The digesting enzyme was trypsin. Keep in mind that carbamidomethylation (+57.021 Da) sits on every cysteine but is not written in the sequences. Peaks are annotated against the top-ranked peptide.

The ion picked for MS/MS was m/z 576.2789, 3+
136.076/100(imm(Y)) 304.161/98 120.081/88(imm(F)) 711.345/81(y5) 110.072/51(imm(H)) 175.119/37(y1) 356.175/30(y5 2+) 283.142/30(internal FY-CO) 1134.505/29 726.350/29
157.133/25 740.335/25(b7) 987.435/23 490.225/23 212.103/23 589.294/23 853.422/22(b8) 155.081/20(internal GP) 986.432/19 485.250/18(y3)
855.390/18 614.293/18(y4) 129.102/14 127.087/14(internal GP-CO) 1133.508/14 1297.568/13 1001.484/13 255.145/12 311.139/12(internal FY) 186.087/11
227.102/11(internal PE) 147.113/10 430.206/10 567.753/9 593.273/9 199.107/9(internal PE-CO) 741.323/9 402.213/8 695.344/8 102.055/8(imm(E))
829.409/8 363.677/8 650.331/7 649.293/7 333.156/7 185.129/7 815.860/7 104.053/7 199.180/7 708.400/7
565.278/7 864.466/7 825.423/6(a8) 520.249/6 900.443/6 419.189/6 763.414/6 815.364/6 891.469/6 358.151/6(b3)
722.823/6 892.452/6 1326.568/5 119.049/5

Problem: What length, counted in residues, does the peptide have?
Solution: Its length is 14 residues.

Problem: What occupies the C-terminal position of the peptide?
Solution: R = arginine.

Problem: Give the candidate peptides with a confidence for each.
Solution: GYHGPLDLYPEFYR
Assignment confidence: confident, 99%

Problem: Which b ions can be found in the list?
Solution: b3, b7 and b8.

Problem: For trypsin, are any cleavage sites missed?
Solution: None present.